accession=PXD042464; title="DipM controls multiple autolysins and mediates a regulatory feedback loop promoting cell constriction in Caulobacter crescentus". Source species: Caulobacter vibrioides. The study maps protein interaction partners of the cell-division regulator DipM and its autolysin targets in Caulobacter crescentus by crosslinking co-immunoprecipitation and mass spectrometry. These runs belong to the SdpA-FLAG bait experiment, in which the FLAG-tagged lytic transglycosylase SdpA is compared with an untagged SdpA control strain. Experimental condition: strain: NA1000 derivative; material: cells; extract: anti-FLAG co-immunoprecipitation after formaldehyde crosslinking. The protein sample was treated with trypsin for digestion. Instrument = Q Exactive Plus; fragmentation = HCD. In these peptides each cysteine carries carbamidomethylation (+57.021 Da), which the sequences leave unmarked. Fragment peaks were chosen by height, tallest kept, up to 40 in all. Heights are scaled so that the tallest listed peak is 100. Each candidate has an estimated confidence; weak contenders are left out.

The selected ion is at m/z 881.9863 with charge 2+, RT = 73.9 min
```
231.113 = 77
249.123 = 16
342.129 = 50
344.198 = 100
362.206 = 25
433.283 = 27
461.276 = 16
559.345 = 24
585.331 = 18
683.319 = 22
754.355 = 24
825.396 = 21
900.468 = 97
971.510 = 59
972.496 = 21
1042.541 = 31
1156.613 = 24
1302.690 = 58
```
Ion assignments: {"y5": 559.345, "y8": 900.468, "y9": 971.510, "y10": 1042.541, "y12": 1302.690, "b2": 249.123, "b3": 362.206, "b4": 461.276, "b2-H2O": 231.113, "b3-H2O": 344.198, "a4": 433.283, "internal PED": 342.129}
Likeliest peptide: FTLVFLAAPEDVELAK - good
PTMs: none
Formula: C84H131N17O24
Calculated mass: 1761.9553 Da
Intensity explained: 82%
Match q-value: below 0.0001
Protein's organism: Caulobacter vibrioides
Neutral mass: 1761.958 Da
Order taken from the database: F1-T2, F5-L6, P9-D11, V12-K16